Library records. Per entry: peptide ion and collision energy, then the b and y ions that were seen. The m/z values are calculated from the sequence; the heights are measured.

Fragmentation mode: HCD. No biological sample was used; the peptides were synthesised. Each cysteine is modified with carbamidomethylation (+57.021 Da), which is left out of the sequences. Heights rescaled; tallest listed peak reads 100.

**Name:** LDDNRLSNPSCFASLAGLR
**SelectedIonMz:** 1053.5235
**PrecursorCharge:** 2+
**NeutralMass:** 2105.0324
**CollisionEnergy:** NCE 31
Ion m/z	I(rel) (%)	assignment
175.119	10	y1
345.224	4	y3
614.289	4	b5
687.415	2	y7
789.354	2	b14²⁺
824.933	2	y15²⁺
881.954	100	y16²⁺
928.448	7	b8
939.468	76	y17²⁺
994.514	2	y9
996.981	2	y18²⁺
1178.599	14	y11
1292.642	4	y12
1379.674	7	y13
1490.669	2	b13
1492.758	6	y14
1761.823	3	b16
1931.928	4	b18

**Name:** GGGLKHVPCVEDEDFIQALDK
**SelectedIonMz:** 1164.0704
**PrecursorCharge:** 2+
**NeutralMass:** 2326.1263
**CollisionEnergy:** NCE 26
Ion m/z	I(rel) (%)	assignment
262.140	1	y2
285.156	4	b4
375.224	3	y3
413.251	5	b5
446.261	8	y4
550.310	6	b6
574.320	7	y5
649.378	100	b7
687.404	1	y6
834.472	10	y7
877.414	2	b16²⁺
906.461	1	b9
941.444	6	b17²⁺
949.499	3	y8
957.949	12	y16²⁺
976.962	13	b18²⁺
1005.530	3	b10
1021.996	6	y17²⁺
1033.504	17	b19²⁺
1078.538	10	y18²⁺
1078.542	10	y9
1091.018	37	b20²⁺
1107.049	4	y19²⁺
1134.572	4	b11
1135.560	3	y20²⁺
1193.568	4	y10
1249.599	8	b12
1322.611	1	y11
1493.669	4	b14
1678.763	26	y14
1777.831	1	y15

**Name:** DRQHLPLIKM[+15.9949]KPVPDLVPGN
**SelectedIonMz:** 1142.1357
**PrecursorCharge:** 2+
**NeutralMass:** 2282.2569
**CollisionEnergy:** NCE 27
Ion m/z	I(rel) (%)	assignment
287.135	12	y3
386.203	2	y4
400.194	1	b3
537.253	2	b4
650.337	15	b5
688.895	1	b11²⁺
711.367	6	y7
786.956	3	b13²⁺
860.474	1	b7
892.996	13	b15²⁺
907.488	3	y9
949.538	8	b16²⁺
973.558	8	b8
999.072	100	b17²⁺
1035.583	2	y10
1047.598	2	b18²⁺
1076.109	6	b19²⁺
1084.622	10	y19²⁺
1101.653	26	b9
1248.688	1	b10
1310.714	2	y12
1376.783	5	b11
1572.904	5	b13
1633.935	2	y15

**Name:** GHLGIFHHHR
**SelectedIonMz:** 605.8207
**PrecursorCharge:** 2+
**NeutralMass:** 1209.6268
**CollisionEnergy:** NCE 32
Ion m/z	I(rel) (%)	assignment
175.119	18	y1
195.088	100	b2
308.172	31	b3
312.178	17	y2
313.176	1	b6²⁺
365.193	17	b4
367.186	2	y5²⁺
423.728	1	y6²⁺
449.237	20	y3
452.238	5	y7²⁺
478.277	10	b5
508.780	20	y8²⁺
577.310	8	y9²⁺
586.296	20	y4
625.346	5	b6
733.364	34	y5
762.405	5	b7
846.448	11	y6
899.464	5	b8
903.470	76	y7
1016.554	50	y8
1036.522	4	b9